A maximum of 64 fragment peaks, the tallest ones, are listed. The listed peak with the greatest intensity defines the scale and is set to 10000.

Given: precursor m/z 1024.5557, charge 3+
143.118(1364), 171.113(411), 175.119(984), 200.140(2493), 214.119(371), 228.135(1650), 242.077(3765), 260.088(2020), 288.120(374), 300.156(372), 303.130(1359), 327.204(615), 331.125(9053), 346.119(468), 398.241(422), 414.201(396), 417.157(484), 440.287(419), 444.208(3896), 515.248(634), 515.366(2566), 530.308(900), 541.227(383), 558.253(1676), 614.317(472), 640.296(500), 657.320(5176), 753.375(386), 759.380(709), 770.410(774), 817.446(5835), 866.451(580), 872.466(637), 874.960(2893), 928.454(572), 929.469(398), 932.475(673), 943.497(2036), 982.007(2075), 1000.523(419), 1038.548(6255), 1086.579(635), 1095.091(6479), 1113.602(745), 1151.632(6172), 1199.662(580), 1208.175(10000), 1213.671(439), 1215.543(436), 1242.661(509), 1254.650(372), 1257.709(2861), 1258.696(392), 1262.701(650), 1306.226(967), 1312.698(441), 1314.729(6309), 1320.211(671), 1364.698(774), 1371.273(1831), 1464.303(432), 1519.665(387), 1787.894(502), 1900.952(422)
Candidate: [Carbamyl]-TDALNVLLIIVDDLRPSLGC[Carbamidomethyl]YGDKLVR
Certainty: 0.99
Molecular formula: C135H227N37O42S
Explained intensity: 87%
Bond coverage: 16 of 26
Protein: Iduronate 2-sulfatase (IDS, P22304)
Residues: 34-60
Taxon: Homo sapiens
Measured neutral mass: 3070.645 Da
Residues the ladder does not order: L14-R15, P16-D23, K24-V26
Ions assigned: 175.119: y1, 515.366: y4, 1364.698: y12, 817.446: y14 2+, 874.960: y15 2+, 932.475: y16 2+, 982.007: y17 2+, 1038.548: y18 2+, 1095.091: y19 2+, 1151.632: y20 2+, 1208.175: y21 2+, 1257.709: y22 2+, 1314.729: y23 2+, 1371.273: y24 2+, 1464.303: y26 2+, 260.088: b2, 331.125: b3, 444.208: b4, 558.253: b5, 657.320: b6, 770.410: b7, 1086.579: y19-NH3 2+, 1199.662: y21-NH3 2+, 1306.226: y23-NH3 2+, 242.077: b2-H2O, 541.227: b5-NH3, 640.296: b6-NH3, 753.375: b7-NH3, 303.130: a3, 143.118: int LG-CO, 171.113: int LG, 200.140: int LN-CO, 214.119: int NV, 228.135: int LN, 300.156: int DAL, 327.204: int LNV, 398.241: int ALNV, 414.201: int DALN, 440.287: int LNVL

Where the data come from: Sample organism: Homo sapiens. Sample conditions: clinical group: histologically normal; time: adult; material: natural killer cells; extract: basic reversed-phase peptide fractionation; method: basic reversed-phase fractionation, LTQ Orbitrap Elite; fraction: 02. The method of fragmentation was HCD.